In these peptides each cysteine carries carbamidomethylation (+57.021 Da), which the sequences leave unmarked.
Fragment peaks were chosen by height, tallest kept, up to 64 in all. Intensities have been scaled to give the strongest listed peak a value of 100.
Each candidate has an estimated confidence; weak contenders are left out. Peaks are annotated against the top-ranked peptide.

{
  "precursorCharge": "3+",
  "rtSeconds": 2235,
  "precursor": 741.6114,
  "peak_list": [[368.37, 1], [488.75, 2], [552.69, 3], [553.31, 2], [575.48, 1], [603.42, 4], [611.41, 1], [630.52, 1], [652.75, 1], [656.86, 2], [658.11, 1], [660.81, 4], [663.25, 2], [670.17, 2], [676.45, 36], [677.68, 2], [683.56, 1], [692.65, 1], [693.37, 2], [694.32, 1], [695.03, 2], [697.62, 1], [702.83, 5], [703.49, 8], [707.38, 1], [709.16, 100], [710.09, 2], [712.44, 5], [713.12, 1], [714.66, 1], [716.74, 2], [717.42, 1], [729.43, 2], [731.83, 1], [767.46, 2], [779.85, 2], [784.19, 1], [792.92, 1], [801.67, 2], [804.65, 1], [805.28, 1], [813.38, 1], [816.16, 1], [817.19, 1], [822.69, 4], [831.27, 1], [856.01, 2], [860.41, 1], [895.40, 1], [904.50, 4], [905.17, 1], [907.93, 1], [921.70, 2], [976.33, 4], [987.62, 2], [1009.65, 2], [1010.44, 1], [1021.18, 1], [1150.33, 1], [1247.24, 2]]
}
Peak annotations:
488.75 y8^2
552.69 y10^2
767.46 y13^2
1247.24 b10
660.81 y12-H3PO4^2
709.16 p-H3PO4^3
What it could be:
  HQQES[Phospho]DFS[Phospho]GAYSDADLHR [fairly confident]
Mods: phosphorylation on S5 and phosphorylation on S8
Precursor mass error: +0.9 ppm
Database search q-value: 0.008
Taxon: Mus musculus
Residues the ladder does not order: H1-S5, D6-S8, G9-A10, Y11-R18

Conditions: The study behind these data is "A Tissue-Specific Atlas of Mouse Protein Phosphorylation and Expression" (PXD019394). Sample: Mus musculus. The sample: run type: fraction series; material: testis; extract: phosphopeptides, SCX-IMAC enrichment; fraction: 10. Proteolysis: trypsin. Acquired on LTQ Orbitrap with CID. Fragment m/z values are accurate only to about 0.5.